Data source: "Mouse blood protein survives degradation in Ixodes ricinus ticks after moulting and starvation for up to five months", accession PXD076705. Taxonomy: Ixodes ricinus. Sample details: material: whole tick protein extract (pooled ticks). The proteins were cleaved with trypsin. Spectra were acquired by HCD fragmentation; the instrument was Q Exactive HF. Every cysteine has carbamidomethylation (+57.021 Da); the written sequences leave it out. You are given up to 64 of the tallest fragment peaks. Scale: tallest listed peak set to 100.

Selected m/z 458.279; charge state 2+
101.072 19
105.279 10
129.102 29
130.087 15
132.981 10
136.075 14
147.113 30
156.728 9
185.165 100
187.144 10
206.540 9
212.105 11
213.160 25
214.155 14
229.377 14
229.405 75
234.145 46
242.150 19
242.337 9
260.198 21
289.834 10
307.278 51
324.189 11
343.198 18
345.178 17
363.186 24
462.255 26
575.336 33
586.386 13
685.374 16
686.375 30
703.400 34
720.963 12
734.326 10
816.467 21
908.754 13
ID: VLQIVESK - 0.99
Modifications: none; Molecular formula: C41H74N10O13; Theoretical neutral mass: 914.5437 Da; Cleavages seen: 6 of 7; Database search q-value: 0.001; Measured neutral mass: 914.543 Da
Identified fragments: imm(Q) 101.07 | y1-H2O 129.10 | y1-NH3 130.09 | y1 147.11 | a2 185.17 | b2 213.16 | internal LQ-CO 214.16 | y2 234.15 | internal LQ 242.15 | b3-NH3 324.19 | y6-H2O++ 343.20 | y3-H2O 345.18 | y3 363.19 | y4 462.26 | y5 575.34 | y6-NH3 686.38 | y6 703.40